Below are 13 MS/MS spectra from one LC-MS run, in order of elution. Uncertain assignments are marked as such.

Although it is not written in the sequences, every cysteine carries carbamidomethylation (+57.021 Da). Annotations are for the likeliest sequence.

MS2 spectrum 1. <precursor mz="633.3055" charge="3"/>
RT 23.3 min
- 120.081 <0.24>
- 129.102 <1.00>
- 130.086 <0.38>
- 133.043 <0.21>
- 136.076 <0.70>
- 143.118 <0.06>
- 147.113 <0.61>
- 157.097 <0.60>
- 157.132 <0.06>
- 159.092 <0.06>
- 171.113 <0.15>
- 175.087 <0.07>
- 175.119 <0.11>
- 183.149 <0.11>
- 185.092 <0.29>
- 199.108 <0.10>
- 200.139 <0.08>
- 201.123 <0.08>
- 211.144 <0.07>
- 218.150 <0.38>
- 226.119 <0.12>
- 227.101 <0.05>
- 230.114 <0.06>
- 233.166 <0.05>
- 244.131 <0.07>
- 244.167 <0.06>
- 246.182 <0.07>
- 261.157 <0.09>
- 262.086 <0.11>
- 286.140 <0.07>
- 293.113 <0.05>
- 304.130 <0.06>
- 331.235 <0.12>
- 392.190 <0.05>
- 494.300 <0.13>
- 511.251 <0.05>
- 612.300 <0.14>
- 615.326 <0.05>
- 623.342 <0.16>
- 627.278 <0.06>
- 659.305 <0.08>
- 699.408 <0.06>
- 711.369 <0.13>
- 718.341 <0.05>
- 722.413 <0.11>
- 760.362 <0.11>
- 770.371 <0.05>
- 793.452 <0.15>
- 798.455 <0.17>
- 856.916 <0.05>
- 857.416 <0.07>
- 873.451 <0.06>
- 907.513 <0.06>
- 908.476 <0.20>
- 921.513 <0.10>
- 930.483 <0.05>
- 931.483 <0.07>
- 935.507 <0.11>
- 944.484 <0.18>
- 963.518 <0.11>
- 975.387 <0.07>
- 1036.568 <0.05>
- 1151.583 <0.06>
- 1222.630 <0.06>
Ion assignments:
y1 147.113
y2 218.150
y3 331.235
y4 494.300
y5 623.342
y6 722.413
y7 793.452
y8 908.476
y9 1036.568
y10 1151.583
y11 1222.630
y15^2 856.916
b2 185.092
b3 286.140
y1-H2O 129.102
y1-NH3 130.086
y2-H2O 200.139
y2-NH3 201.123
a2 157.097
internal-AV-CO 143.118
internal-AV 171.113
internal-PT 199.108
internal-TQ 230.114
internal-DK 244.131
internal-TC 262.086
internal-EY 293.113
imm. C(cam) 133.043
imm. Y 136.076
y15^2 iso1 857.416
Match: SPTCTQADKDAVEYLAK with an M+1 precursor
Conf.: very strong, 99%
Molecular formula: C80H129N21O30S

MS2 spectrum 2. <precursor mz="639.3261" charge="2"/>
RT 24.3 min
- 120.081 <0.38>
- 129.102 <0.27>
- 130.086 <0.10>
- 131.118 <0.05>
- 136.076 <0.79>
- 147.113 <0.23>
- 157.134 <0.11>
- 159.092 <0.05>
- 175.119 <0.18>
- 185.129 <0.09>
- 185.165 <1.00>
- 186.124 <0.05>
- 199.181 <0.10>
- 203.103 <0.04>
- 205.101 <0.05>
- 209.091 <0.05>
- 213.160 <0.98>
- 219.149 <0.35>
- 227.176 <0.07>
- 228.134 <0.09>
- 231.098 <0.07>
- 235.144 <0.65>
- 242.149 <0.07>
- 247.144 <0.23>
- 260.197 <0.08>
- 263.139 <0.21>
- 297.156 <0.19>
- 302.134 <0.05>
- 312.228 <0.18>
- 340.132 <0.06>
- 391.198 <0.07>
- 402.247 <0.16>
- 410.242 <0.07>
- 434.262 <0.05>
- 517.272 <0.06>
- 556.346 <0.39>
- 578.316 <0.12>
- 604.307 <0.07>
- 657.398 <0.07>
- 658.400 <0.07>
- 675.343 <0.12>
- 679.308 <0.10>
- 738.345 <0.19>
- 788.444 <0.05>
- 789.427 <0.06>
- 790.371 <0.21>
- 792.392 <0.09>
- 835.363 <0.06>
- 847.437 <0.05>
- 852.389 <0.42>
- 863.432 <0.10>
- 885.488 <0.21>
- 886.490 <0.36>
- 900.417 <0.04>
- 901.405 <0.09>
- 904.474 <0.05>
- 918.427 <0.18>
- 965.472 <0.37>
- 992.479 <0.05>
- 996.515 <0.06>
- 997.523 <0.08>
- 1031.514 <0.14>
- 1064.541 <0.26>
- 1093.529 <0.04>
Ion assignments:
y1 175.119
y3 402.247
y4 517.272
y5 604.307
y6 675.343
y7 790.371
y8 918.427
y9 1031.514
b2 247.144
y8-H2O 900.417
y8-NH3 901.405
a2 219.149
imm. F 120.081
Match: FVIQDASN[+0.9840]NIR
Conf.: very strong, 98%
Molecular formula: C55H88N16O19

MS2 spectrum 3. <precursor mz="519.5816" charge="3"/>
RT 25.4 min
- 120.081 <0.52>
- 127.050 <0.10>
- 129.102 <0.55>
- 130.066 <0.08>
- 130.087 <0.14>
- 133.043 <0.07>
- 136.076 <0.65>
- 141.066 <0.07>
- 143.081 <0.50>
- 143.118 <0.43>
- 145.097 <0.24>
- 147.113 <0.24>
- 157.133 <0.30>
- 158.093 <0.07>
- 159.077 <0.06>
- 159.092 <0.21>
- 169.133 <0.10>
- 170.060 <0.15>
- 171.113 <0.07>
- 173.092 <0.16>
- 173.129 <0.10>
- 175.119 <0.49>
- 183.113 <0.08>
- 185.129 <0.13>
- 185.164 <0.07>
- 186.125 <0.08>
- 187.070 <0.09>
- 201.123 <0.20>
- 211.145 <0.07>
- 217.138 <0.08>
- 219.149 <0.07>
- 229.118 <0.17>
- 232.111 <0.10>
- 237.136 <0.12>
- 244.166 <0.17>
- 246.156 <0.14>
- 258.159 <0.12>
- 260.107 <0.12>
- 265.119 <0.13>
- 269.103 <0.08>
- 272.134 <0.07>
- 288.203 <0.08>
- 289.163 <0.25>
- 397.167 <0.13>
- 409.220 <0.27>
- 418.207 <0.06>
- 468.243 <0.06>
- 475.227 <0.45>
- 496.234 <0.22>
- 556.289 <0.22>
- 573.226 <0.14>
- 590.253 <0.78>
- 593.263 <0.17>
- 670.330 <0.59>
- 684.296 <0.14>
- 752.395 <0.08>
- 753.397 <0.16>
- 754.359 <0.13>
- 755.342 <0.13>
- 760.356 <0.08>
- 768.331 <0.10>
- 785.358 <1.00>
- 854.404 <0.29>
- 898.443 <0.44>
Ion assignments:
y1 175.119
y2 289.163
y3 418.207
y4 475.227
y5 590.253
y7 760.356
b2 260.107
b4 496.234
b6 684.296
b8 854.404
y1-NH3 158.093
y2-NH3 272.134
y5-NH3 573.226
a2 232.111
a4 468.243
internal-CVH 397.167
imm. C(cam) 133.043
Match: VCVHMGLGIN[+0.9840]GENR
Conf.: very strong, 98%
Molecular formula: C63H105N21O21S2

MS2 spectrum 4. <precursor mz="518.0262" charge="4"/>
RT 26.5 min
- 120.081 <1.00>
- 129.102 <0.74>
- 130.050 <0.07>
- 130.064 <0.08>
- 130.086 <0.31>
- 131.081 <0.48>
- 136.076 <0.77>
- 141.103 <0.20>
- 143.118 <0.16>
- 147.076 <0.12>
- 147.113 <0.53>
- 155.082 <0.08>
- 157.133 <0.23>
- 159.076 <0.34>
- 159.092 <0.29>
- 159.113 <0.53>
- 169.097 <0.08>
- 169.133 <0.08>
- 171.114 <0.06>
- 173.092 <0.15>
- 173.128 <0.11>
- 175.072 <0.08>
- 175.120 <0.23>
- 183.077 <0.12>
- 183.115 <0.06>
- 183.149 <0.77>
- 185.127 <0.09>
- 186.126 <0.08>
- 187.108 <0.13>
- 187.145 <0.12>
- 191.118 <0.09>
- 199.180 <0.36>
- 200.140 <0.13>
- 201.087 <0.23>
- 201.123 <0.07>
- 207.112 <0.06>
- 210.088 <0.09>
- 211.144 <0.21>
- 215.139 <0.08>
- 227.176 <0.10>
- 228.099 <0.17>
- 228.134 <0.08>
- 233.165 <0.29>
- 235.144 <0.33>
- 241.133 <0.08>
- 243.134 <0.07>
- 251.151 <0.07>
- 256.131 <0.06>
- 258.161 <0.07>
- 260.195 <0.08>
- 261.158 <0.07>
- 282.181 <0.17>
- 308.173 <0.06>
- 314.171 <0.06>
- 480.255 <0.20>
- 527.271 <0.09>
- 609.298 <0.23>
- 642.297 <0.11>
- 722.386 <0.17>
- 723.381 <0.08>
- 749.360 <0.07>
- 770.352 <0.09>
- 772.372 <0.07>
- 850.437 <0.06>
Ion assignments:
y1 175.120
y5 527.271
y6 642.297
y7 770.352
b2 261.158
a2 233.165
imm. F 120.081
Match: FIAKPCAINLGIQDSGAHR with an M+1 precursor
Conf.: weak, 50%

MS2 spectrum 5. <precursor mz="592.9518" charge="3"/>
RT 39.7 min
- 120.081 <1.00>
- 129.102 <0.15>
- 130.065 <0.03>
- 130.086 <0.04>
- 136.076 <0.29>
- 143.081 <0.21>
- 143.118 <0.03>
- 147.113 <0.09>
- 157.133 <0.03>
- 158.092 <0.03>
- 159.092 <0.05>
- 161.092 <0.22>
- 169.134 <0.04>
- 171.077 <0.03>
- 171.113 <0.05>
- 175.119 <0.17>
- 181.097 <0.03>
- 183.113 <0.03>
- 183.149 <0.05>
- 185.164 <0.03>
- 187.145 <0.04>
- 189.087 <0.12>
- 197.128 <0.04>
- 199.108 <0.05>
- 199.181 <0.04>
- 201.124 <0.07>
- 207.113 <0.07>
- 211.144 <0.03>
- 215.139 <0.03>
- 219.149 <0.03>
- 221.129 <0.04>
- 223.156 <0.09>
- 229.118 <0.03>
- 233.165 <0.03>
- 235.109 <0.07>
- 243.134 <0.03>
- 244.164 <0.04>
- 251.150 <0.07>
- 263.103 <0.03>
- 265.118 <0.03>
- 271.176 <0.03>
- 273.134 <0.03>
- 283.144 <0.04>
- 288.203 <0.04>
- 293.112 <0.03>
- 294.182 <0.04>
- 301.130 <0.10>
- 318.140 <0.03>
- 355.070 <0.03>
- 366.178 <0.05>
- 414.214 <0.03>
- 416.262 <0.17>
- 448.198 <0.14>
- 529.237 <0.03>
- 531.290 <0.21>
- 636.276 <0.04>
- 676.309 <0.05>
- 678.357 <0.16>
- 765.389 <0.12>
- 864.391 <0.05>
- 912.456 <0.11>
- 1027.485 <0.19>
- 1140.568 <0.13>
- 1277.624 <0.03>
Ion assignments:
y1 175.119
y2 288.203
y3 416.262
y4 531.290
y5 678.357
y6 765.389
y7 912.456
y8 1027.485
y9 1140.568
y10 1277.624
b2 189.087
b5 636.276
b7 864.391
y1-NH3 158.092
y2-NH3 271.176
b2-H2O 171.077
b6-H2O^2 366.178
a2 161.092
internal-ID-CO 201.124
internal-FS-CO 207.113
internal-HI-CO 223.156
internal-ID 229.118
internal-FS 235.109
internal-HI 251.150
internal-DF 263.103
internal-YH-CO 273.134
internal-YH 301.130
internal-YHI 414.214
internal-FYH 448.198
internal-YHID 529.237
imm. F 120.081
imm. Y 136.076
Match: STFYHIDFSFDQLR with an M+1 precursor
Conf.: very strong, 99%
Molecular formula: C83H114N20O24

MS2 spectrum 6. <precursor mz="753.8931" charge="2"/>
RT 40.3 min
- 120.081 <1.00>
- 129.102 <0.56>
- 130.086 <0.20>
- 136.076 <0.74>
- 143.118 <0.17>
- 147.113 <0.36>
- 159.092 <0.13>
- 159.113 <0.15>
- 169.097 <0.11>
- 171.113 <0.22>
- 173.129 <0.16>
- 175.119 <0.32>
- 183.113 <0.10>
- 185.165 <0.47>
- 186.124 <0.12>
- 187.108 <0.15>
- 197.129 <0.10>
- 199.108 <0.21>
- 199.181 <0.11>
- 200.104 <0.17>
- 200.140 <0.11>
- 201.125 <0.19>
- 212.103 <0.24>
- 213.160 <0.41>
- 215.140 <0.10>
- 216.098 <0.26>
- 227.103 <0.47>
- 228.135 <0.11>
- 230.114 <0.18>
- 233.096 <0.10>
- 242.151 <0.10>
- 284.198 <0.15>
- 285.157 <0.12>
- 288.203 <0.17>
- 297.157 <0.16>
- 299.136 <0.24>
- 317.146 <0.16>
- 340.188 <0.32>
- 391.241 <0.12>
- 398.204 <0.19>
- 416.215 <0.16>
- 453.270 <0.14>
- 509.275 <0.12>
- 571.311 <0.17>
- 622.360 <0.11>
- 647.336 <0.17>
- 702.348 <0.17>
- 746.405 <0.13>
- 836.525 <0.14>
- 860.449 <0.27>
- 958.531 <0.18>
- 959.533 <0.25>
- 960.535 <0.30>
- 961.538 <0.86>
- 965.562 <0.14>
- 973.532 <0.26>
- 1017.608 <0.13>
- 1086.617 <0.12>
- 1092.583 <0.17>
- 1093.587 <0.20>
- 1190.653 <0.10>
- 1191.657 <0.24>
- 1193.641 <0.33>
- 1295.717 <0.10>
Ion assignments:
y1 147.113
y3 391.241
y8 958.531
b2 187.108
b4 416.215
y1-H2O 129.102
y1-NH3 130.086
b2-H2O 169.097
b3-H2O 297.157
b4-H2O 398.204
a2 159.113
y8 iso1 959.533
y8 iso2 960.535
Match: VSQTMPEIIDMIK with an M+2 precursor
Conf.: moderate, 80%

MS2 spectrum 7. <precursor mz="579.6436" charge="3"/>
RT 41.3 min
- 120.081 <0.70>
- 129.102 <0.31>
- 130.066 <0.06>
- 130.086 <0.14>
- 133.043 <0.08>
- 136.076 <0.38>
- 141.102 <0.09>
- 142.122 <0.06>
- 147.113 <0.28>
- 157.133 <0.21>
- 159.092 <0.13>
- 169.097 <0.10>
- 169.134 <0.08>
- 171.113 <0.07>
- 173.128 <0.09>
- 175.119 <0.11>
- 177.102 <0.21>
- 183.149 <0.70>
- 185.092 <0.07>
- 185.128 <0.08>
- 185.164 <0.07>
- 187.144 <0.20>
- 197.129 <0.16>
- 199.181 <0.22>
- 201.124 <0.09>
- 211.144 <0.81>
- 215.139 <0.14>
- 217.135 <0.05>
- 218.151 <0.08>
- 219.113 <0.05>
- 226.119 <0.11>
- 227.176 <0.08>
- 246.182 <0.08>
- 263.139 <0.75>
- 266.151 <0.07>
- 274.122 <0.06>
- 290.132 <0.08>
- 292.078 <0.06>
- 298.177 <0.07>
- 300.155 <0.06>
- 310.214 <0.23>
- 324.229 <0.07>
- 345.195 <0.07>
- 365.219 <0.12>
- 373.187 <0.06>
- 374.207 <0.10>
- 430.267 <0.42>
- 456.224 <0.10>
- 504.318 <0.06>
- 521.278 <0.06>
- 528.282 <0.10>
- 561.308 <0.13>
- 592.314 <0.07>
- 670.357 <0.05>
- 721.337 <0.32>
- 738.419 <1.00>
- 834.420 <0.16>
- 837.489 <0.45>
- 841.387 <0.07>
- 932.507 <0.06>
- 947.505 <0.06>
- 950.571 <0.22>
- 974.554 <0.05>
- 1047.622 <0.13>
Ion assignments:
y1 147.113
y2 246.182
y4 430.267
y5 561.308
y6 721.337
y7 834.420
y8 947.505
b2 215.139
y1-H2O 129.102
y1-NH3 130.086
b2-H2O 197.129
b3-H2O 298.177
b7-H2O 670.357
a2 187.144
internal-PAG 226.119
internal-TTP 300.155
internal-PAGF 373.187
imm. F 120.081
imm. C(cam) 133.043
Match: LTTPAGFTLICMPSVK with an M+1 precursor
Conf.: very strong, 99%
Molecular formula: C78H130N18O22S2

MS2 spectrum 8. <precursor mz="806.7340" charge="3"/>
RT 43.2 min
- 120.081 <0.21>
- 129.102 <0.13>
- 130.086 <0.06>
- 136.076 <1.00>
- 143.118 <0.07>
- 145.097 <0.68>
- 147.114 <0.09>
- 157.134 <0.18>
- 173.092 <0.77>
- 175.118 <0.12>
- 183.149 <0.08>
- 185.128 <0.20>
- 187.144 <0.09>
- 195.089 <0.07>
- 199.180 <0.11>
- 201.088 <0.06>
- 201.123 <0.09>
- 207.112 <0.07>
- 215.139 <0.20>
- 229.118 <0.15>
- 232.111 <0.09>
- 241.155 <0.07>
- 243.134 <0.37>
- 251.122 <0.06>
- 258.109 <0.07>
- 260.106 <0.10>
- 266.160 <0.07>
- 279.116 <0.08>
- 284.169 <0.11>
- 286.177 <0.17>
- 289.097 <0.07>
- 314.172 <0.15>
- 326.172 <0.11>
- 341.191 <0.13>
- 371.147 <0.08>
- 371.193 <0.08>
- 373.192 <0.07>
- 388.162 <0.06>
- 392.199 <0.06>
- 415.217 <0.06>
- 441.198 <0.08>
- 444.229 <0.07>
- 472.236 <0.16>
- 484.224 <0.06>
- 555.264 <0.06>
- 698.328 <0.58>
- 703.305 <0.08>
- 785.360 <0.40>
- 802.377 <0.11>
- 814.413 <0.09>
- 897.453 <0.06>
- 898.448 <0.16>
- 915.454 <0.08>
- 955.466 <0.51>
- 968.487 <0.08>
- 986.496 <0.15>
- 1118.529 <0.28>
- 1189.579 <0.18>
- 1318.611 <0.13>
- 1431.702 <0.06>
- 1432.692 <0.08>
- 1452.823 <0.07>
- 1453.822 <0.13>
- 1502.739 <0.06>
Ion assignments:
y1 147.114
y2 284.169
y3 341.191
y4 472.236
y6 698.328
y7 785.360
y8 898.448
y9 955.466
y10 1118.529
y11 1189.579
y12 1318.611
y13 1431.702
y14 1502.739
b2 173.092
b3 286.177
b4 415.217
b6 703.305
b7 802.377
b8 915.454
b9 986.496
y1-H2O 129.102
y1-NH3 130.086
y2-H2O 266.160
b8-H2O 897.453
b9-H2O 968.487
a2 145.097
internal-AL-CO 157.134
internal-AL 185.128
internal-GH 195.089
internal-EA 201.088
internal-LS 201.123
internal-LE-CO 215.139
internal-CV-CO 232.111
internal-LE 243.134
internal-EQ 258.109
internal-CV 260.106
internal-QC 289.097
internal-ALE 314.172
internal-LEQ 371.193
internal-CVL 373.192
internal-QCV 388.162
internal-CVLA 444.229
imm. Y 136.076
Match: TALEQCVLALEAYGLSPEMGHK with an M+1 precursor
Conf.: very strong, 99%
Molecular formula: C105H169N27O34S2

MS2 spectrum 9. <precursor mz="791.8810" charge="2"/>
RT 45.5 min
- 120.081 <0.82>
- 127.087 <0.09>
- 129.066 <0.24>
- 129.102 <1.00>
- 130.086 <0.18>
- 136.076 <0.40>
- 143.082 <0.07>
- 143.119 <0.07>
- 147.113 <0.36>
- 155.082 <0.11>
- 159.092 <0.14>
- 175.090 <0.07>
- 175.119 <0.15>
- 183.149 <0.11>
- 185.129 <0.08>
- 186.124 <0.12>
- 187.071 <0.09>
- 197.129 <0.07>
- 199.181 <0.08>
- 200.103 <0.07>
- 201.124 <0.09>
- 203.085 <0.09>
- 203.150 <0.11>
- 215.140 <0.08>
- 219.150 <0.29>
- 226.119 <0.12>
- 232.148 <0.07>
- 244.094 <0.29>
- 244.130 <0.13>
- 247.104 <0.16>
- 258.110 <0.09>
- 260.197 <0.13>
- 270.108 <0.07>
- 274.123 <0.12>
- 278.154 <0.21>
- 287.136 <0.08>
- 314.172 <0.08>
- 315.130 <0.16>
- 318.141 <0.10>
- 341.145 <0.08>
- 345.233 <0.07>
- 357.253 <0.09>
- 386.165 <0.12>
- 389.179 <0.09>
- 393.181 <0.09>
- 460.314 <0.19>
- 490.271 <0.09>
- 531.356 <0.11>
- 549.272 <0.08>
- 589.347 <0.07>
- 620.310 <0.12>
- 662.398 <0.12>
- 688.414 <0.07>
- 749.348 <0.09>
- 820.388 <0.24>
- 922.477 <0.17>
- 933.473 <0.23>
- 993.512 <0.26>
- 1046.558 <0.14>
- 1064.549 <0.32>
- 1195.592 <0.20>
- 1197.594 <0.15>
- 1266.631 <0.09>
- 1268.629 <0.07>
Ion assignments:
y1 147.113
y2 260.197
y4 460.314
y5 531.356
y6 662.398
y8 922.477
y9 993.512
y10 1064.549
y11 1195.592
y12 1266.631
b2 129.066
b3 244.094
b4 315.130
b5 386.165
y1-H2O 129.102
y1-NH3 130.086
a4 287.136
internal-ADA 258.110
internal-AAM 274.123
Match: GADAAMAAMEMASLLK with an M+2 precursor
Conf.: very strong, 99%
Molecular formula: C65H113N17O22S3

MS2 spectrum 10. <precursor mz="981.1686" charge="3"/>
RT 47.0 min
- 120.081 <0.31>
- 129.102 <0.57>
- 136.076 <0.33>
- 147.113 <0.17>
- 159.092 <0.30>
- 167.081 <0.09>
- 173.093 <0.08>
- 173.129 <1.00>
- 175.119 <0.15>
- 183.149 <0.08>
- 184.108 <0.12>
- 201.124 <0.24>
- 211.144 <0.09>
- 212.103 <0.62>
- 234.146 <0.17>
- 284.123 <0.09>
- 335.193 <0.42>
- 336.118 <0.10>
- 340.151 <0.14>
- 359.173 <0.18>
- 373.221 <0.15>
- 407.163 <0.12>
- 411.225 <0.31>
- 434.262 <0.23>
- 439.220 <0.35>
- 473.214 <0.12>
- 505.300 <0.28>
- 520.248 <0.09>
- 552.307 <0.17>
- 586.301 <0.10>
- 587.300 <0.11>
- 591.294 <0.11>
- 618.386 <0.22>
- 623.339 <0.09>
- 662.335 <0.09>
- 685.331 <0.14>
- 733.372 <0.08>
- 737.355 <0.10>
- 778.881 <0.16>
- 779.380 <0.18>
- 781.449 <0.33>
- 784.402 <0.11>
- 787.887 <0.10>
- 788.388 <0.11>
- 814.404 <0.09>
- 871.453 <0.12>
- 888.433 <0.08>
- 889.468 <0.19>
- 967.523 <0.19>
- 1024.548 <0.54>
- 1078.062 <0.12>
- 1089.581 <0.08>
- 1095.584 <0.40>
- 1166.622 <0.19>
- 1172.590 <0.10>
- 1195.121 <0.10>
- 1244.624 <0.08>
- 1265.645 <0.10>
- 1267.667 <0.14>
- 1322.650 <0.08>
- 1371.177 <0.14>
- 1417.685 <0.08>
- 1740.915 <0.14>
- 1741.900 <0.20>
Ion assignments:
y1 147.113
y2 234.146
y3 335.193
y4 434.262
y5 505.300
y6 618.386
y7 781.449
y8 967.523
y9 1024.548
y10 1095.584
y11 1166.622
y12 1267.667
y20^2 1078.062
b2 201.124
b9 1089.581
y1-H2O 129.102
y3-H2O^2 159.092
a2 173.129
internal-AT 173.093
internal-LP-CO 183.149
internal-PN-CO 184.108
internal-LP 211.144
internal-PN 212.103
internal-PAD 284.123
internal-PNF 359.173
internal-PNFN 473.214
internal-PNFNL 586.301
internal-PNFNLF 733.372
imm. F 120.081
imm. Y 136.076
internal-PNFNL iso1 587.300
Match: SLPNFNLFRPADATETAAGWYLAVTSK with an M+1 precursor
Conf.: weak, 55%
Alternatives: SLPNFN[+0.9840]LFRPADATETAAGWYLAVTSK, very weak, 35%; SLPN[+0.9840]FNLFRPADATETAAGWYLAVTSK, very weak, 10%

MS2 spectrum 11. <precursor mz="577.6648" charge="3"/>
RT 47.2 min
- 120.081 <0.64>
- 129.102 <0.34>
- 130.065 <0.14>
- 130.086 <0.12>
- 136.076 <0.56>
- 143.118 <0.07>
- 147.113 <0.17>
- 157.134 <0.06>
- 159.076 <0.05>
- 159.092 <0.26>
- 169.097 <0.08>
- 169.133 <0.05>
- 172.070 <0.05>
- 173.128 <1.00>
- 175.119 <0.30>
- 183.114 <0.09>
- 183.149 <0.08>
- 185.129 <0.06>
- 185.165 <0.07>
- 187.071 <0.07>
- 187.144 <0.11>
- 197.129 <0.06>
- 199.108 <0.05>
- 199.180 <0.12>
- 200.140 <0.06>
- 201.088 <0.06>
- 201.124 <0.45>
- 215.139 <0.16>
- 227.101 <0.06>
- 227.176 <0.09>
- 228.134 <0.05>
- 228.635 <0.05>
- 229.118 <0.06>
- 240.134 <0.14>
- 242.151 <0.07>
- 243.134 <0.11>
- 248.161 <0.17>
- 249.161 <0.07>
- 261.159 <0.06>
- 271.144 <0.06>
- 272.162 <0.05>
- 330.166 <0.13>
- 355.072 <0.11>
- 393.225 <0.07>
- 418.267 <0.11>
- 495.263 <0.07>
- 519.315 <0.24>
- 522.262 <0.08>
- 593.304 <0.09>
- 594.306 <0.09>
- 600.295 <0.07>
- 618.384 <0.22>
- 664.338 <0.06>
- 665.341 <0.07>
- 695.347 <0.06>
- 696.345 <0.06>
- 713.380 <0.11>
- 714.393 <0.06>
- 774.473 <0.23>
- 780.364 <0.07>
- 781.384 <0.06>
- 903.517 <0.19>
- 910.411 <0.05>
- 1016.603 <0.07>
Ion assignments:
y1 147.113
y2 248.161
y4 418.267
y5 519.315
y6 618.384
y8 774.473
y9 903.517
y10 1016.603
b2 201.124
b3 330.166
b6 600.295
b7 713.380
y1-H2O 129.102
y1-NH3 130.086
b2-H2O 183.114
a2 173.128
internal-TGI 272.162
Match: SIEVGNILEGVVTGITK with an M+2 precursor
Conf.: very strong, 99%
Molecular formula: C76H133N19O26

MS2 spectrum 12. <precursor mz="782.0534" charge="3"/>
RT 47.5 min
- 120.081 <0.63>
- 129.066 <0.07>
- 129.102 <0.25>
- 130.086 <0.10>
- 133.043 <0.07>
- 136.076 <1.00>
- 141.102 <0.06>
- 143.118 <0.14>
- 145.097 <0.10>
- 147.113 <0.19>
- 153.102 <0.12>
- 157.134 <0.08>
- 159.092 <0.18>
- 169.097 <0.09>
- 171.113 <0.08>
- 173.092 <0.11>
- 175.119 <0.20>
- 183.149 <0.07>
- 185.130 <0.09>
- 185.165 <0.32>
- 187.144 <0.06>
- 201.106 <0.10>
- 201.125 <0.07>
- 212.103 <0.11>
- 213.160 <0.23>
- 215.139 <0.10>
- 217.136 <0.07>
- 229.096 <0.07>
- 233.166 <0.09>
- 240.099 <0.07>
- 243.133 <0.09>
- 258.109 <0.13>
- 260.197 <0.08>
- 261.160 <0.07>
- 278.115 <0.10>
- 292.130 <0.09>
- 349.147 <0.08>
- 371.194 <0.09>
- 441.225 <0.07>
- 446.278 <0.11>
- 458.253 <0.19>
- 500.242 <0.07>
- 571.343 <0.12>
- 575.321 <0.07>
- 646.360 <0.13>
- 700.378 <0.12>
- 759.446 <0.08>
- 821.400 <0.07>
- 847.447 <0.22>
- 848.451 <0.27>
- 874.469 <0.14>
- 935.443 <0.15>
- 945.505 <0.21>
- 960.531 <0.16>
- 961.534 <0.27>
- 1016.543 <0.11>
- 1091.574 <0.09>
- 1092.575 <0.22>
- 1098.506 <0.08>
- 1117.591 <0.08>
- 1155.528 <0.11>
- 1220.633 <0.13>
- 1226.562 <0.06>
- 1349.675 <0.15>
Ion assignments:
y1 147.113
y2 260.197
y3 446.278
y4 575.321
y5 646.360
y6 759.446
y7 874.469
y8 945.505
y9 1016.543
y10 1117.591
b2 261.160
b6 821.400
b7 935.443
b8 1098.506
b9 1155.528
b10 1226.562
y1-H2O 129.102
y1-NH3 130.086
a2 233.166
internal-GA 129.066
internal-AT-CO 145.097
internal-IA-CO 157.134
internal-AT 173.092
internal-IA 185.130
internal-AAD 258.109
internal-NY 278.115
internal-YGA 292.130
internal-AADI 371.194
imm. F 120.081
imm. Y 136.076
imm. W 159.092
Match: FLFHFENYGATAADIAEWLK with an M+1 precursor
Conf.: very strong, 99%
Molecular formula: C113H155N25O30

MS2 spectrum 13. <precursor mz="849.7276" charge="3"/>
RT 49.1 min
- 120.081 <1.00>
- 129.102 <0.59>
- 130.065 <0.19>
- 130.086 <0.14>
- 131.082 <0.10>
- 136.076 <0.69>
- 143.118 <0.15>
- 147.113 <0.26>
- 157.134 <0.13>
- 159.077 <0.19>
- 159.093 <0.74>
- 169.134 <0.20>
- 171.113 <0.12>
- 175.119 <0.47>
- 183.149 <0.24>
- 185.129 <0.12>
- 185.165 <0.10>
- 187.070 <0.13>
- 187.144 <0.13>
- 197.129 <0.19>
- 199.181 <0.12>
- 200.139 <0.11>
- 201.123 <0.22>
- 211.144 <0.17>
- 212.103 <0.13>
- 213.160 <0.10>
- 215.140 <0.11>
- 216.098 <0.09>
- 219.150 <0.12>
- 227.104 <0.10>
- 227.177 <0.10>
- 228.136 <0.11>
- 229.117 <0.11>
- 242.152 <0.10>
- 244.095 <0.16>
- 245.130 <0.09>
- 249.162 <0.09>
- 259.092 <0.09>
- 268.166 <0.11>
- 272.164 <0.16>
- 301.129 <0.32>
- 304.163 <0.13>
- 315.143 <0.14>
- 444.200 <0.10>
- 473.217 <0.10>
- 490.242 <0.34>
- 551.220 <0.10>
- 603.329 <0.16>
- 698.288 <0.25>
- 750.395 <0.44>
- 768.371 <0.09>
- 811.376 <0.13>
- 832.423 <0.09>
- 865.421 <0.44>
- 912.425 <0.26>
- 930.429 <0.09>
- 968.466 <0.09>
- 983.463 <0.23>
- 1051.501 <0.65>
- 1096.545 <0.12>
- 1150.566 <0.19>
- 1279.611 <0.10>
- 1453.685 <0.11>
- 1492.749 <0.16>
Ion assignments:
y1 175.119
y2 304.163
y3 490.242
y4 603.329
y5 750.395
y6 865.421
y7 1051.501
y8 1150.566
y9 1279.611
b2 159.077
b3 272.164
y3-NH3 473.217
a2 131.082
internal-AV-CO 143.118
internal-AI-CO 157.134
internal-AV 171.113
internal-AI 185.129
internal-GE 187.070
internal-EV-CO 201.123
internal-TGG 216.098
internal-EV 229.117
internal-AVA 242.152
internal-GGE 244.095
internal-EE 259.092
imm. F 120.081
imm. Y 136.076
imm. W 159.093
Match: SAIYCSAVATGGEEVWDFIWER with an M+1 precursor
Conf.: very strong, 99%
Molecular formula: C115H164N28O36S

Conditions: The sample was digested using trypsin. The spectra come from Q Exactive HF, and fragmentation was by HCD.